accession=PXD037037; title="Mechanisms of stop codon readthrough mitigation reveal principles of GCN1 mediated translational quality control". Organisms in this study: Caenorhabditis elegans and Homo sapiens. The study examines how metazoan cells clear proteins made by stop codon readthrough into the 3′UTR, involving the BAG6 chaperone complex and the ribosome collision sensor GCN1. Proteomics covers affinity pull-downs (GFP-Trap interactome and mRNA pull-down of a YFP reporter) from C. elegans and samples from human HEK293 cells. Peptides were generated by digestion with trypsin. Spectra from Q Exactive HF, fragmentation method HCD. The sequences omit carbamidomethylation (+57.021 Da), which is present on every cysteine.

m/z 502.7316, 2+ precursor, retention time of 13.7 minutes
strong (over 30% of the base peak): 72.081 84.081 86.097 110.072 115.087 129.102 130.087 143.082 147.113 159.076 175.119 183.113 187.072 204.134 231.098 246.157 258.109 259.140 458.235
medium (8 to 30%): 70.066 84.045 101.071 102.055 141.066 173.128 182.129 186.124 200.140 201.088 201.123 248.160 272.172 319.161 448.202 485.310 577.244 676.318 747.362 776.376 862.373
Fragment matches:
147.113 → y1+ +K
204.134 → y2+ +G
319.161 → y3+ +D
448.202 → y4+ +E
577.244 → y5+ +E
676.318 → y6+ +V
862.373 → y8+ +DA
143.082 → b2+ +AA
258.109 → b3+ +D
129.102 → y1-H2O+
130.087 → y1-NH3+
186.124 → y2-H2O+
115.087 → a2+
72.081 → immonium V
84.045 → immonium E-H2O
84.081 → immonium K-NH3
102.055 → immonium E
Putative IDs:
#1 AADAVEEDGK [99%]
Calculated monoisotopic mass: 1003.4458 Da
Mass error: +2.8 ppm
Cleavages seen: 8 of 9
Protein: LYSozyme (lys-8, Q09975)
Neutral mass: 1003.449 Da
Order not fixed by the main ion series: none